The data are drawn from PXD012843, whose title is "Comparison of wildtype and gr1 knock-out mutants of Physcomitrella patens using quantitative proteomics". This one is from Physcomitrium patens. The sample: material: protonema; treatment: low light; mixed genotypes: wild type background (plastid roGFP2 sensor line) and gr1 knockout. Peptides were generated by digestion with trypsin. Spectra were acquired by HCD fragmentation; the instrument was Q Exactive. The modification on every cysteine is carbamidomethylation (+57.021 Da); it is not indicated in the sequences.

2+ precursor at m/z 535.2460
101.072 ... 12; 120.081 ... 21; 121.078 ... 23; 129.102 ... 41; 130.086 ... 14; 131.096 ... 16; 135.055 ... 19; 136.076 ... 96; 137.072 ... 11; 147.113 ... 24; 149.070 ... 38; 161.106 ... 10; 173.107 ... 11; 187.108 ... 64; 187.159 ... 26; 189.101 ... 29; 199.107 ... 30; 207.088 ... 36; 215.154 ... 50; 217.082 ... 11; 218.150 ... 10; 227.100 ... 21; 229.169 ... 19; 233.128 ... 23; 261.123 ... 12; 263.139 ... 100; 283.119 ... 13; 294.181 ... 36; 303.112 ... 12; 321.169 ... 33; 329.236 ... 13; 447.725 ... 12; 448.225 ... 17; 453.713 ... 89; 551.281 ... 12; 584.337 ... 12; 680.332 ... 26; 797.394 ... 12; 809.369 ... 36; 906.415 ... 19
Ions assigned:
| m/z | ion |
|---|---|
| 120.081 | immonium F |
| 129.102 | y1-18 |
| 130.086 | y1-17 |
| 136.076 | immonium Y |
| 147.113 | y1 |
| 233.128 | a2 |
| 261.123 | b2 |
| 294.181 | y2 |
| 453.713 | y8^2 |
| 551.281 | y5 |
| 680.332 | y6 |
| 809.369 | y7 |
| 906.415 | y8 |
Best match: YPEEGAEFK (confidence 99%)
Molecular formula: C49H68N10O17
Monoisotopic mass: 1068.4764 Da
Intensity explained: 40%
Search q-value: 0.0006
Precursor neutral mass: 1068.477 Da
Stretches of unproven order: G5-E7